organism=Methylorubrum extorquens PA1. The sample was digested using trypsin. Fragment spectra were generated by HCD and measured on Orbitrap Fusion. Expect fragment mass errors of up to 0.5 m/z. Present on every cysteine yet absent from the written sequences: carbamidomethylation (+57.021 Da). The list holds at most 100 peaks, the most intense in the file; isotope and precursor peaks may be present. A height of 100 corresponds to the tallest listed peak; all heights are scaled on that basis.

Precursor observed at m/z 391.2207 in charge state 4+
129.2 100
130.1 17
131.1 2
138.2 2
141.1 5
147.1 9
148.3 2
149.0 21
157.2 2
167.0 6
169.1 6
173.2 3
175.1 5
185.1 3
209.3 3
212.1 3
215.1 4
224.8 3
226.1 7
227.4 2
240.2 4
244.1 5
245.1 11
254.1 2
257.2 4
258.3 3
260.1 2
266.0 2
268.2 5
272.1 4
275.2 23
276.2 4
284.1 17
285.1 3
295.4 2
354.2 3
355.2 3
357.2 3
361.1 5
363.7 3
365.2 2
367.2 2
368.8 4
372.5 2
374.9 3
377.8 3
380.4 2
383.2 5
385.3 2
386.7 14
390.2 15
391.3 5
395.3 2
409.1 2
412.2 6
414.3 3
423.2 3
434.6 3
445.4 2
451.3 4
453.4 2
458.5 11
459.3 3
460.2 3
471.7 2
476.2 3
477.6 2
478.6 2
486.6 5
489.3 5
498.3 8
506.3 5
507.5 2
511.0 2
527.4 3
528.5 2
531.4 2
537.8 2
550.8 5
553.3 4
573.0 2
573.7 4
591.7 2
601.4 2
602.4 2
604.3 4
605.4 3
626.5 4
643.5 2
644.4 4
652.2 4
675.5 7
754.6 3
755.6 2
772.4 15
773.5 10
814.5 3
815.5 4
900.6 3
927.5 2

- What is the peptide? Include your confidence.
  MKTTSLKPADVDKK 0.99

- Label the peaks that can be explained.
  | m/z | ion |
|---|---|
| 129.2 | y1-H2O |
| 147.1 | y1 |
| 245.1 | y4^2 |
| 260.1 | b2 |
| 275.2 | y2 |
| 361.1 | b3 |
| 489.3 | y4 |
| 604.3 | y5 |
| 772.4 | y7 |
| 773.5 | y7 iso1 |

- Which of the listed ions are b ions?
  b2 and b3.

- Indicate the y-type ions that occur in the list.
  y1, y2, y4, y5 and y7.

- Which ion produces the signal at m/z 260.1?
  The ion b2 gives the peak at m/z 260.1; it corresponds to the first 2 residues (MK), charge 1+.